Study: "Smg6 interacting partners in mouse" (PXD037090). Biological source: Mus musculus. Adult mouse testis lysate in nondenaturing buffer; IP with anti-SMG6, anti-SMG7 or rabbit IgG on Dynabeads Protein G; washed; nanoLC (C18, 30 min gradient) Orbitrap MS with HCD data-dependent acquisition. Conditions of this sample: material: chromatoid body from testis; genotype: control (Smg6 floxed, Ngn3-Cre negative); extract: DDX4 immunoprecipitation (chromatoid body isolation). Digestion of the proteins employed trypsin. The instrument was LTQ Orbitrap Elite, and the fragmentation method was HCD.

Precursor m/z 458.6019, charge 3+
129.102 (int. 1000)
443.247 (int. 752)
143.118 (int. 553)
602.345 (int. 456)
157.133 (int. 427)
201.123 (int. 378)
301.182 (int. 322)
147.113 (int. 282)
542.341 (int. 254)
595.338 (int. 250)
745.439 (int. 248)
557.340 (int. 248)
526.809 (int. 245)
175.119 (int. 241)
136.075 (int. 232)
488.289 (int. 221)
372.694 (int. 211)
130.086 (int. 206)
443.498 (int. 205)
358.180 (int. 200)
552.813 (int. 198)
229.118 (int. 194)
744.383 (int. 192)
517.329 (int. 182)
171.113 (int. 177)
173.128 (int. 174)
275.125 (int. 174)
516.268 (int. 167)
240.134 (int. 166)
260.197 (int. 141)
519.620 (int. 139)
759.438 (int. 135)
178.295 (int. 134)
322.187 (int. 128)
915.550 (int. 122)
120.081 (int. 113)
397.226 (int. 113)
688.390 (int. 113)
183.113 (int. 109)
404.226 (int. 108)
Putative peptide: ALHHGIDLEKIK
Probability: 99%
Mods: none; Formula: C62H104N18O17; Calculated monoisotopic mass: 1372.7827 Da; Explained intensity: 39%; Bond coverage: 9 of 11; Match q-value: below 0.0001; Organism: Mus musculus; Precursor neutral mass: 1372.784 Da; Residues whose order the peaks leave open: A1-L2, E9-K10
Labelled peaks: y(1)-H2O at 129.102; a(2) at 157.133; y(1) at 147.113; y(10)^2 at 595.338; y(6) at 745.439; y(9)^2 at 526.809; b(7)^2 at 372.694; y(1)-NH3 at 130.086; b(7) at 744.383; y(4) at 517.329; b(5) at 516.268; y(2) at 260.197; b(3) at 322.187; y(8) at 915.550; y(10)^3 at 397.226